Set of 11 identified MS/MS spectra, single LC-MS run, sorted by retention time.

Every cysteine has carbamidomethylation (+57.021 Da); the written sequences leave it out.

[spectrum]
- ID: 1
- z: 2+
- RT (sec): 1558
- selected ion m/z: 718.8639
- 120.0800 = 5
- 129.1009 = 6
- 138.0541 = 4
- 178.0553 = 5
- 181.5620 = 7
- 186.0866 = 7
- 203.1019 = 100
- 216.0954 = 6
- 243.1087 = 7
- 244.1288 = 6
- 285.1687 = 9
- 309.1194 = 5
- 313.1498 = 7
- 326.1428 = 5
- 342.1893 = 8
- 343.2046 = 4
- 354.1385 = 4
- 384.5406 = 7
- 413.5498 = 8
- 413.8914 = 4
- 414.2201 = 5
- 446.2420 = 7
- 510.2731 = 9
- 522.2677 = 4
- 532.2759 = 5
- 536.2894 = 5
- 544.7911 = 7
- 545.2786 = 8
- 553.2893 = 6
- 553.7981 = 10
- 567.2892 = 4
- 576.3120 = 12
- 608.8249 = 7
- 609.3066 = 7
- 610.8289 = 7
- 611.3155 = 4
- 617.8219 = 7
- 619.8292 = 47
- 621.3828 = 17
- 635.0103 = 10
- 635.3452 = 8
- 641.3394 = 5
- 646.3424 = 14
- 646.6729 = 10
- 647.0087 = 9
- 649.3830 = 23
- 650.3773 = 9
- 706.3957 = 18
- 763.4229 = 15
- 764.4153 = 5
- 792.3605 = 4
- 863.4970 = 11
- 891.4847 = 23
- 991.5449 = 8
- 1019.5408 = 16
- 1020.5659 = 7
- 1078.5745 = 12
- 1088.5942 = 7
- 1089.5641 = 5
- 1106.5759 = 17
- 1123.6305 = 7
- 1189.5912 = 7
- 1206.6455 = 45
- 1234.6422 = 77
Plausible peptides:
1) RQGPPLGGQQSQPS | 99%
Bond coverage: 10 of 13
Neutral mass: 1435.713 Da
Residues the ladder does not order: R1-Q2, P13-S14
Fragment ions: 203.1019 y2, 285.1687 b2, 342.1893 b3, 536.2894 b5, 649.3830 b6, 706.3957 b7, 763.4229 b8, 891.4847 b9, 446.2420 b9^2, 1019.5408 b10, 510.2731 b10^2, 1106.5759 b11, 553.7981 b11^2, 1234.6422 b12, 617.8219 b12^2, 313.1498 y3-H2O, 1089.5641 b11-NH3, 544.7911 b11-H2O^2, 545.2786 b11-NH3^2, 609.3066 b12-NH3^2, 621.3828 a6, 991.5449 a10, 1078.5745 a11, 186.0866 int QG, 243.1087 int GGQ

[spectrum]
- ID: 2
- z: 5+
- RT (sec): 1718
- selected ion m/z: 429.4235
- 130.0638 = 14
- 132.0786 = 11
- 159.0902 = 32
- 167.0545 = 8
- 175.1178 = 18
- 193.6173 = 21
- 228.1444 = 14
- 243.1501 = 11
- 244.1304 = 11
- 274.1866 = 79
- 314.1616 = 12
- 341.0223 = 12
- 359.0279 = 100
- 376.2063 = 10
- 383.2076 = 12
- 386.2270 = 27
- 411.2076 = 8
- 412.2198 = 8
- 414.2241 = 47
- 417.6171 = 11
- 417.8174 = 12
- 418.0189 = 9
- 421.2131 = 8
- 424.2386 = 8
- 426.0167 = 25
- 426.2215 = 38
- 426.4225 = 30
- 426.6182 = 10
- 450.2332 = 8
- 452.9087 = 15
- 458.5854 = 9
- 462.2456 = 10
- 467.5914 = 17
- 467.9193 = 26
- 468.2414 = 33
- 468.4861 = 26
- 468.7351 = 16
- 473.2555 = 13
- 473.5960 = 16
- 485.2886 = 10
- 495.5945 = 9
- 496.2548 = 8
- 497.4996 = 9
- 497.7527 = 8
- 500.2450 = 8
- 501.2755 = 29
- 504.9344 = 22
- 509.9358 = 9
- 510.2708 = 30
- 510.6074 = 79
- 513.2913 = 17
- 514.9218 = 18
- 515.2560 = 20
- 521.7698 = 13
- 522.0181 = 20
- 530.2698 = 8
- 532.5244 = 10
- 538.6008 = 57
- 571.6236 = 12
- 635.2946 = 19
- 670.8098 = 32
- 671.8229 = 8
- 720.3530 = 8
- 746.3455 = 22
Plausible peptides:
1) RAWVAWRNRCQNRDVR | 90%
Bond coverage: 5 of 15
Neutral mass: 2142.081 Da
Residues the ladder does not order: R1-A2, A5-D14
Fragment ions: 175.1178 y1, 274.1866 y2, 228.1444 b2, 414.2241 b3, 513.2913 b4, 386.2270 a3, 426.0167 precursor-NH3^5, 159.0902 Imm-W, 426.2215 precursor-NH3^5 13C, 426.4225 precursor-NH3^5 13C2

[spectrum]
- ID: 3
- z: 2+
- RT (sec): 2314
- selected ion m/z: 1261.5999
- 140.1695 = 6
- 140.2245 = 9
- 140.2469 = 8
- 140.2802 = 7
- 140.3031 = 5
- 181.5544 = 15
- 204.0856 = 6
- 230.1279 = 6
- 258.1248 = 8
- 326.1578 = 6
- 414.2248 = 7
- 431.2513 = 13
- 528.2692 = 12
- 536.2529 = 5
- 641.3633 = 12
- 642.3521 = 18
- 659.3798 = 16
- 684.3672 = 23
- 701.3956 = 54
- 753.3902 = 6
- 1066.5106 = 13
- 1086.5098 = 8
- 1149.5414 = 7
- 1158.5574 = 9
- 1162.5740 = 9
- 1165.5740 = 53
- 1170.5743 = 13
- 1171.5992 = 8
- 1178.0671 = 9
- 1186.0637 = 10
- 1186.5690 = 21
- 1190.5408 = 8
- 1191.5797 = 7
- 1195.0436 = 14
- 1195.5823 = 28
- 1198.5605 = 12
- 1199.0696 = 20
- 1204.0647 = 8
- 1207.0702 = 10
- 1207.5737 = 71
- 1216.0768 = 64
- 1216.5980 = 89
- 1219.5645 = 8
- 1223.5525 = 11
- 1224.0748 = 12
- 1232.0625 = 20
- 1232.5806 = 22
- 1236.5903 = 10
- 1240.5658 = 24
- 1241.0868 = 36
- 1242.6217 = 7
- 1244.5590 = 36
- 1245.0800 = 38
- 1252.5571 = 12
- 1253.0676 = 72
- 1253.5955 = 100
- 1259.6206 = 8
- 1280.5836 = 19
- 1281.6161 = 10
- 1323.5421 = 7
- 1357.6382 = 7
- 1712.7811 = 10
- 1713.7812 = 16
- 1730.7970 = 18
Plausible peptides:
1) AWRNRCQNRDVRQYVQGCGV | 90%
Bond coverage: 8 of 19
Neutral mass: 2521.185 Da
Residues the ladder does not order: A1-W2, C6-N8, R12-V20
Fragment ions: 1066.5106 y9, 1165.5740 y10, 1280.5836 y11, 258.1248 b2, 414.2248 b3, 528.2692 b4, 684.3672 b5, 1086.5098 b8, 1242.6217 b9, 1357.6382 b10, 230.1279 a2, 1253.0676 precursor-NH3^2

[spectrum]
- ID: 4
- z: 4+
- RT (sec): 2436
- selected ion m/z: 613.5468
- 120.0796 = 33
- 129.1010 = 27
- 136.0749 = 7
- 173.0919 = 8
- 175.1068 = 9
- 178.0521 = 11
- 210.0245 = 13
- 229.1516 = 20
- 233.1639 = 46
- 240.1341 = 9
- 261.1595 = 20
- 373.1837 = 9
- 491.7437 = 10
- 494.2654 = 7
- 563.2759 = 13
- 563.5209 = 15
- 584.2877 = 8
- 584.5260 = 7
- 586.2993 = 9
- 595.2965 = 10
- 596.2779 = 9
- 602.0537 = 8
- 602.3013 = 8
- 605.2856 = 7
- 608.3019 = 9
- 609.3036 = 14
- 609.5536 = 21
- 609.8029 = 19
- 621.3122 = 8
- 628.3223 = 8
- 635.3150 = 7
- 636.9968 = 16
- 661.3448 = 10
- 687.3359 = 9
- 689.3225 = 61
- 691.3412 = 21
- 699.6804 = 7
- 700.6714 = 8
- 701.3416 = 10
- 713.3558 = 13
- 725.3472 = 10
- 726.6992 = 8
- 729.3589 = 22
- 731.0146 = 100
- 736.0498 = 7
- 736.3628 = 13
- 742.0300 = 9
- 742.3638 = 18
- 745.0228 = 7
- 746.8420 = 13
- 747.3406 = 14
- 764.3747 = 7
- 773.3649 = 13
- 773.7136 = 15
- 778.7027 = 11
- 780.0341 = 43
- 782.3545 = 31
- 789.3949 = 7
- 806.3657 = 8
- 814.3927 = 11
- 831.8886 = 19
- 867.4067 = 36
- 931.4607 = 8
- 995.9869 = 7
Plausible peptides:
1) LFAEEKAVADTRDQADGSRASVD | 99%
Bond coverage: 11 of 22
Neutral mass: 2450.158 Da
Residues the ladder does not order: A3-E4, T11-A15, G17-D23
Fragment ions: 691.3412 y7, 806.3657 y8, 689.3225 y13^2, 746.8420 y14^2, 782.3545 y15^2, 831.8886 y16^2, 867.4067 y17^2, 931.4607 y18^2, 621.3122 y18^3, 995.9869 y19^2, 731.0146 y21^3, 780.0341 y22^3, 261.1595 b2, 701.3416 b6-NH3, 814.3927 b15-H2O^2, 233.1639 a2, 609.3036 precursor-NH3^4, 373.1837 int DTR, 120.0796 Imm-F, 609.5536 precursor-NH3^4 13C, 609.8029 precursor-NH3^4 13C2, 747.3406 y14^2 13C

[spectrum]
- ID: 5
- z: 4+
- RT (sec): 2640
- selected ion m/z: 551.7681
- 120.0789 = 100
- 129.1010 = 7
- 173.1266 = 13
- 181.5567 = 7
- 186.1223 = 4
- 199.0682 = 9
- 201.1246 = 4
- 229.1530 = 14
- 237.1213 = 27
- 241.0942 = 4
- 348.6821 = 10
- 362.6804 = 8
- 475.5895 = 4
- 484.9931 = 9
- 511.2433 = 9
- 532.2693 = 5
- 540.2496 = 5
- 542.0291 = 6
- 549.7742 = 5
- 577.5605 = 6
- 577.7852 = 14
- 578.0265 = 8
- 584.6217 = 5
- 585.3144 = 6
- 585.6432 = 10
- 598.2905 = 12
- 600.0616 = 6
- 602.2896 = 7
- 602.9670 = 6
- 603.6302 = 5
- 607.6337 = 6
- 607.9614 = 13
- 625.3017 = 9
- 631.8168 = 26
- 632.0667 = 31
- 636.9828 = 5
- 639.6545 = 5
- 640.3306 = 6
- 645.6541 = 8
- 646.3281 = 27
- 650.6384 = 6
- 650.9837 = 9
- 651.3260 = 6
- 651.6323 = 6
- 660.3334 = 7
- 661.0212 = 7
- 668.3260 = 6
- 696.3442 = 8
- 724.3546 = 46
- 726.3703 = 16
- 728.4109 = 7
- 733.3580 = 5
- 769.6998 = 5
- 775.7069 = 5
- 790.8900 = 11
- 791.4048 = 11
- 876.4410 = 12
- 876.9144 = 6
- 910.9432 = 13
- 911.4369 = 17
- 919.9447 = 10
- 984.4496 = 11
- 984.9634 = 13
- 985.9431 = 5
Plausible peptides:
1) GKGMHGGVPGGKQFIENGSEFA | 90%
Bond coverage: 9 of 21
Neutral mass: 2203.043 Da
Residues the ladder does not order: G1-K2, G3-H5, G6-V8, P9-K12, Q13-I15, N17-G18, F21-A22
Fragment ions: 237.1213 y2, 186.1223 b2, 511.2433 b5, 724.3546 b8, 362.6804 b8^2, 532.2693 b12^2, 726.3703 b15^2, 790.8900 b16^2, 876.4410 b18^2, 584.6217 b18^3, 919.9447 b19^2, 984.4496 b20^2, 910.9432 b19-H2O^2, 911.4369 b19-NH3^2, 120.0789 Imm-F

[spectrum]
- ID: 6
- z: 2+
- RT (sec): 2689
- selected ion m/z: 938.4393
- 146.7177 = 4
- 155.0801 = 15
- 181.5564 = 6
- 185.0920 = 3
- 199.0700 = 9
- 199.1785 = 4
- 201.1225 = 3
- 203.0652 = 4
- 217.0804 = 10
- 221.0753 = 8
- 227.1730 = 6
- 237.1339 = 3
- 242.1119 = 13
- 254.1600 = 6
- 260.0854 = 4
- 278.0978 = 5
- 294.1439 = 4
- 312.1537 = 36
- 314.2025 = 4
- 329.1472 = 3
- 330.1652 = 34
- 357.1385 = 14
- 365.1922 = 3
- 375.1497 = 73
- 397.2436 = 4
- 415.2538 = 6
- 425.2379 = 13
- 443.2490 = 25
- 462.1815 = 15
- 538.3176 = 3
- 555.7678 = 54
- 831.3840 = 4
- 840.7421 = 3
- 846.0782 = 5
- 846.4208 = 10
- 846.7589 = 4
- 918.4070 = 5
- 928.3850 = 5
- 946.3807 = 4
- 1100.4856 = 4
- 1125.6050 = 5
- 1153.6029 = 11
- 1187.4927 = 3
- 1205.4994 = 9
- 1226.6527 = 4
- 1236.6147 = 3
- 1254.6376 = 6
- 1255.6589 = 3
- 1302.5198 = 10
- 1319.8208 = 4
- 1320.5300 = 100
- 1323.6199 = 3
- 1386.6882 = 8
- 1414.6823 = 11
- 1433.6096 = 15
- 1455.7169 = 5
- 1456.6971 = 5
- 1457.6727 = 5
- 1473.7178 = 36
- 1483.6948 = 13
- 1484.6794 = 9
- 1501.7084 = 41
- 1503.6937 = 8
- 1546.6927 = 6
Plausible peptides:
1) ESILIPRQSETCSPGSD | 99%
Bond coverage: 10 of 16
Neutral mass: 1874.864 Da
Residues the ladder does not order: E1-S2, P6-E10, S16-D17
Fragment ions: 221.0753 y2, 278.0978 y3, 375.1497 y4, 462.1815 y5, 1320.5300 y12, 1433.6096 y13, 1546.6927 y14, 217.0804 b2, 330.1652 b3, 443.2490 b4, 1153.6029 b10, 1254.6376 b11, 1414.6823 b12, 1501.7084 b13, 203.0652 y2-H2O, 260.0854 y3-H2O, 357.1385 y4-H2O, 1205.4994 y11-H2O, 1302.5198 y12-H2O, 199.0700 b2-H2O, 312.1537 b3-H2O, 425.2379 b4-H2O, 538.3176 b5-H2O, 1483.6948 b13-H2O, 1484.6794 b13-NH3, 415.2538 a4, 1386.6882 a12, 1473.7178 a13, 155.0801 int PG, 185.0920 int SP, 199.1785 int IL-CO, 201.1225 int SI, 227.1730 int IL, 242.1119 int SPG, 254.1600 int PR, 314.2025 int SIL

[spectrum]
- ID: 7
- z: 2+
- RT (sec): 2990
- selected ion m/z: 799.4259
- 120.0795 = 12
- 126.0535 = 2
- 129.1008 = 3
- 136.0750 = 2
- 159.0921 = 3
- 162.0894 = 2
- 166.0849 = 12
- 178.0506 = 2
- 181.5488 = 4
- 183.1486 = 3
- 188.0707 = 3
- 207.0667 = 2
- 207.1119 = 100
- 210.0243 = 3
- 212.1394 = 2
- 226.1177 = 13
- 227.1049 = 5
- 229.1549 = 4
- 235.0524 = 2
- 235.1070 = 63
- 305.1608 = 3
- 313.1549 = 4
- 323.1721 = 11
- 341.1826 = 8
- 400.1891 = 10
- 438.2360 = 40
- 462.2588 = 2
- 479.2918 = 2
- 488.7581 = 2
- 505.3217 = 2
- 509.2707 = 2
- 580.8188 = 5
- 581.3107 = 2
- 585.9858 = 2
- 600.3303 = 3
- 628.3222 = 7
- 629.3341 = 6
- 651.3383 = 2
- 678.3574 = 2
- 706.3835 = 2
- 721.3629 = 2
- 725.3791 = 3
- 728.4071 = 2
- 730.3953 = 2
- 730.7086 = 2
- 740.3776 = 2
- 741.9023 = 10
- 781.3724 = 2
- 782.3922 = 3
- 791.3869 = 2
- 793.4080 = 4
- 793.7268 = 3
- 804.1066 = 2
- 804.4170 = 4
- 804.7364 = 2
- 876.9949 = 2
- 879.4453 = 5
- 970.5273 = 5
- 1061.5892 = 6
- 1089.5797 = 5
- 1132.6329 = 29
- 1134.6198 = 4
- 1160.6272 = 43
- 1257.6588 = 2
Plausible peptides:
1) GPRGPYPPGPLAPPQP | 99%
Bond coverage: 8 of 15
Neutral mass: 1596.837 Da
Residues the ladder does not order: G1-Y6, P8-G9, P14-Q15
Fragment ions: 341.1826 y3, 438.2360 y4, 509.2707 y5, 970.5273 y10, 628.3222 b6, 725.3791 b7, 879.4453 b9, 488.7581 b10^2, 1089.5797 b11, 1160.6272 b12, 580.8188 b12^2, 1257.6588 b13, 629.3341 b13^2, 741.9023 b15^2, 226.1177 y2-H2O, 227.1049 y2-NH3, 323.1721 y3-H2O, 804.4170 b8-H2O, 600.3303 a6, 1061.5892 a11, 1132.6329 a12, 136.0750 Imm-Y

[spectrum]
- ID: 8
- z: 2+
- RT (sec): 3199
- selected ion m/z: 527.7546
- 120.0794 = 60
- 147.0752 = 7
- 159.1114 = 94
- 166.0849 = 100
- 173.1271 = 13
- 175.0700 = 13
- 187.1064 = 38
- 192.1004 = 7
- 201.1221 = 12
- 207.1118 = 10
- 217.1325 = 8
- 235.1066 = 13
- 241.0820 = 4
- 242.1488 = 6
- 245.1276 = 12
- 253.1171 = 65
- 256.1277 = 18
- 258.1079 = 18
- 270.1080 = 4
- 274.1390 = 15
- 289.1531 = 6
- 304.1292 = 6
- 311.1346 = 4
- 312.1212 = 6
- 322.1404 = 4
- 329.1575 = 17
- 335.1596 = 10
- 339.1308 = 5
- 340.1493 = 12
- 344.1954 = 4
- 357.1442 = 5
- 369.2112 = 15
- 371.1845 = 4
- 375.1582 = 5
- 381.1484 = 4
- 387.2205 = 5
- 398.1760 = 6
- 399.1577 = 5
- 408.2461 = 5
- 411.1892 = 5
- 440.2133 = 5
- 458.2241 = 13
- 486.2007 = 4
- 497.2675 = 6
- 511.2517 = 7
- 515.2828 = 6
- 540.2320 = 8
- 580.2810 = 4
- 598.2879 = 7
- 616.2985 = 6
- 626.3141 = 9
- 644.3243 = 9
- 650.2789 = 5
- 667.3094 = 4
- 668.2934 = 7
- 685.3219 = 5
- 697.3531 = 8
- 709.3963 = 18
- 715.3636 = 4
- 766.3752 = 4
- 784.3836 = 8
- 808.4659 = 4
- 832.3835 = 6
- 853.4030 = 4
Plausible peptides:
1) SVSLQEASSF | 99%
Bond coverage: 8 of 9
Neutral mass: 1053.495 Da
Residues the ladder does not order: S1-V2
Fragment ions: 166.0849 y1, 253.1171 y2, 340.1493 y3, 411.1892 y4, 540.2320 y5, 668.2934 y6, 187.1064 b2, 274.1390 b3, 387.2205 b4, 515.2828 b5, 644.3243 b6, 715.3636 b7, 235.1066 y2-H2O, 322.1404 y3-H2O, 650.2789 y6-H2O, 256.1277 b3-H2O, 369.2112 b4-H2O, 497.2675 b5-H2O, 626.3141 b6-H2O, 697.3531 b7-H2O, 784.3836 b8-H2O, 159.1114 a2, 147.0752 int SS-CO, 173.1271 int SL-CO, 175.0700 int SS, 201.1221 int SL, 242.1488 int LQ, 258.1079 int QE, 458.2241 int SLQE, 120.0794 Imm-F

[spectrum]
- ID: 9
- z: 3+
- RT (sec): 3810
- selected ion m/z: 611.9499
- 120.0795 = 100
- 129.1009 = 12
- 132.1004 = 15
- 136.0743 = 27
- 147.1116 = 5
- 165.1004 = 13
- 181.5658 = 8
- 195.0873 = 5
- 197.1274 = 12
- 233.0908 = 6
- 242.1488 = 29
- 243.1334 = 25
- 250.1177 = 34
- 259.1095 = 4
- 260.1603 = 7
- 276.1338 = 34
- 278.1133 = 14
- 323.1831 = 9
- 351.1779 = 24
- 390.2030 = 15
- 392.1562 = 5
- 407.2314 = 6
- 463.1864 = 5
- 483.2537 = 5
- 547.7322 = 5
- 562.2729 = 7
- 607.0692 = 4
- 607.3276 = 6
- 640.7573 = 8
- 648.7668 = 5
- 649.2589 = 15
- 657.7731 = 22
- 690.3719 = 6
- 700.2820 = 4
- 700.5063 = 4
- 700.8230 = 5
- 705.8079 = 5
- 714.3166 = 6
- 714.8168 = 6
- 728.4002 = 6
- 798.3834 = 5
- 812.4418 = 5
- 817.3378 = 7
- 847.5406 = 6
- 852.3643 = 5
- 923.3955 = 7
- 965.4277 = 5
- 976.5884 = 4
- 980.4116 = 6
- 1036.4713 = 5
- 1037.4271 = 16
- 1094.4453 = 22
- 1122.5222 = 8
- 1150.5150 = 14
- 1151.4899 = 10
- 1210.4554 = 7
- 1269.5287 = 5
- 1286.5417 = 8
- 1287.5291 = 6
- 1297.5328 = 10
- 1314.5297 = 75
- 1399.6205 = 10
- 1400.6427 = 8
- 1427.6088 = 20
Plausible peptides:
1) NYNAGDRSTDYGIFQI | 99%
Bond coverage: 8 of 15
Neutral mass: 1832.828 Da
Residues the ladder does not order: N1-Y2, G5-D10, Y11-G12
Fragment ions: 132.1004 y1, 260.1603 y2, 407.2314 y3, 278.1133 b2, 392.1562 b3, 463.1864 b4, 1094.4453 b10, 547.7322 b10^2, 1314.5297 b12, 657.7731 b12^2, 1427.6088 b13, 714.3166 b13^2, 242.1488 y2-H2O, 243.1334 y2-NH3, 390.2030 y3-NH3, 1297.5328 b12-NH3, 648.7668 b12-H2O^2, 649.2589 b12-NH3^2, 705.8079 b13-NH3^2, 250.1177 a2, 1286.5417 a12, 1399.6205 a13, 276.1338 int FQ, 120.0795 Imm-F, 136.0743 Imm-Y, 714.8168 b13^2 13C
Likely interfering peptide: HGGVPGGKQFIENGSEFAQKLLK/4 at m/z 611.08, with 147.1116 y1, 195.0873 b2, 351.1779 b4, 562.2729 b7, 690.3719 b8, 847.5406 y7, 976.5884 y8

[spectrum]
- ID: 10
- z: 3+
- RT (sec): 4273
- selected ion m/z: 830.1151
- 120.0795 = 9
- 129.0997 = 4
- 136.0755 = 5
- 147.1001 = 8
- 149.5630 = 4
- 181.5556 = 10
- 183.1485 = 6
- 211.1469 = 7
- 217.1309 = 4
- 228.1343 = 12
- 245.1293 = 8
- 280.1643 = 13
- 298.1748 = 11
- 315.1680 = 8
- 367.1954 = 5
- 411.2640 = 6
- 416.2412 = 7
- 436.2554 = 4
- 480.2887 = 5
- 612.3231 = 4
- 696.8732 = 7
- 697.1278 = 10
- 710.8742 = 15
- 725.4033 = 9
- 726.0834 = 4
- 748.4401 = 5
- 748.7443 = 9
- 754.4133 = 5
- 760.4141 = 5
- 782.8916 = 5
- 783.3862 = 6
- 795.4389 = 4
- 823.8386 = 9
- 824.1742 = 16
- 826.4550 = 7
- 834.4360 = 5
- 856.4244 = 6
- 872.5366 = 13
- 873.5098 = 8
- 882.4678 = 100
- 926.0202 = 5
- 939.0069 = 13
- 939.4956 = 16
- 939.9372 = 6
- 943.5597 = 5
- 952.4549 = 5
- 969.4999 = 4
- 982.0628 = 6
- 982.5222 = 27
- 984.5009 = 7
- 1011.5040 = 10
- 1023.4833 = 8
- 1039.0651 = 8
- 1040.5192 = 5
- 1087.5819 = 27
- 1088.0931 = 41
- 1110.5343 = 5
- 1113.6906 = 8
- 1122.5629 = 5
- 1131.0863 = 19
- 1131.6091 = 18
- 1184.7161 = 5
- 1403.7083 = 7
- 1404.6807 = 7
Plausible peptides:
1) LNSPLSLPFVPGRVPPSSFSRFS | 90%
Bond coverage: 9 of 22
Neutral mass: 2487.323 Da
Residues the ladder does not order: L1-N2, P8-F9, P11-V14, P15-S23
Fragment ions: 1011.5040 y9, 710.8742 y13^2, 760.4141 y14^2, 882.4678 y16^2, 939.0069 y17^2, 982.5222 y18^2, 1039.0651 y19^2, 1087.5819 y20^2, 1131.0863 y21^2, 228.1343 b2, 315.1680 b3, 612.3231 b6, 1403.7083 y13-NH3, 245.1293 int PF, 280.1643 int SPL-H2O, 298.1748 int SPL, 120.0795 Imm-F, 1088.0931 y20^2 13C

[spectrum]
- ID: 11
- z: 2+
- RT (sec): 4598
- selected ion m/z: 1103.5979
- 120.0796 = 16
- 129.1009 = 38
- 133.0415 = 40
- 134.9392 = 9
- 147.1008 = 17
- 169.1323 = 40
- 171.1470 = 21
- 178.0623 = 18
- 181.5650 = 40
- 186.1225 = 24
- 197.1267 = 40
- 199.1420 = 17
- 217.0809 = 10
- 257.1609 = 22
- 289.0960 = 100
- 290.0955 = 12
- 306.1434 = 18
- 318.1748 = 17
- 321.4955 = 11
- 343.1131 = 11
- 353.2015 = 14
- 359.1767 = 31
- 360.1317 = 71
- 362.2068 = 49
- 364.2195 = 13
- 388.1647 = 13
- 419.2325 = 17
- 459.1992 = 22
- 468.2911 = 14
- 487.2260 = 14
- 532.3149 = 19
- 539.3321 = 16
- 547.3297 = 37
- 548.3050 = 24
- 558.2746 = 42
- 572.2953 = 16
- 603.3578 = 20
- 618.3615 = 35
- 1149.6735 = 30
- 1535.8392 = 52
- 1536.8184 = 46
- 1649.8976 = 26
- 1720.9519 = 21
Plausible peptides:
1) VVCQALGSEITGFLLAGKPVF | 90%
Bond coverage: 9 of 20
Neutral mass: 2205.181 Da
Residues the ladder does not order: G7-I10, T11-L15, G17-K18, P19-F21
Fragment ions: 362.2068 y3, 547.3297 y5, 618.3615 y6, 1149.6735 y11, 1535.8392 y15, 199.1420 b2, 359.1767 b3, 487.2260 b4, 558.2746 b5, 171.1470 a2, 257.1609 int AGK, 306.1434 int TGF, 360.1317 int CQA, 388.1647 int VCQ, 419.2325 int ITGF, 459.1992 int VCQA, 120.0796 Imm-F, 133.0415 Imm-C(cam)

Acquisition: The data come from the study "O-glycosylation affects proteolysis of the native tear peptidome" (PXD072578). The sample was sourced from Homo sapiens. Endogenous (native) tear fluid peptides were profiled to characterise circulating O-glycopeptides and how O-glycan proximity affects proteolytic cleavage. Tear fluid from two individual donors and one pooled sample was analysed label-free without enzymatic digestion. Recorded for this sample: material: tear fluid; extract: endogenous peptides (10 kDa filtrate). Protease: none. Recorded with HCD fragmentation (instrument: Orbitrap Eclipse).